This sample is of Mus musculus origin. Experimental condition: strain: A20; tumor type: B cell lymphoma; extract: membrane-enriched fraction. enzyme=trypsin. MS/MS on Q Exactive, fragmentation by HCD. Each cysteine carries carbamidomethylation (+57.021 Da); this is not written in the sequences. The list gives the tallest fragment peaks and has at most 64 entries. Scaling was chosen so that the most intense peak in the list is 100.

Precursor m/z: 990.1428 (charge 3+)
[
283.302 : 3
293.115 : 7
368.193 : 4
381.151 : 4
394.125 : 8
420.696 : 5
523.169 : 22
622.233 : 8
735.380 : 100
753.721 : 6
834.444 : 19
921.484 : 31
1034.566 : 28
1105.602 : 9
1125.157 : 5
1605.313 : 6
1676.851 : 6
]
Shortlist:
#1 DDYEVSCPELDQLVEAALSVPGVYGSR - fairly high
PTMs: only the fixed ones
Error: +8.7 ppm
Matched intensity: 87%
Protein: Galactokinase (Galk1, Q9R0N0)
Protein positions: 316-342
Measured neutral mass: 2967.407 Da
Identified fragments: 735.380 y_7; 368.193 y_7++; 834.444 y_8; 921.484 y_9; 1034.566 y_10; 1105.602 y_11; 394.125 b_3; 523.169 b_4; 622.233 b_5; 293.115 int YE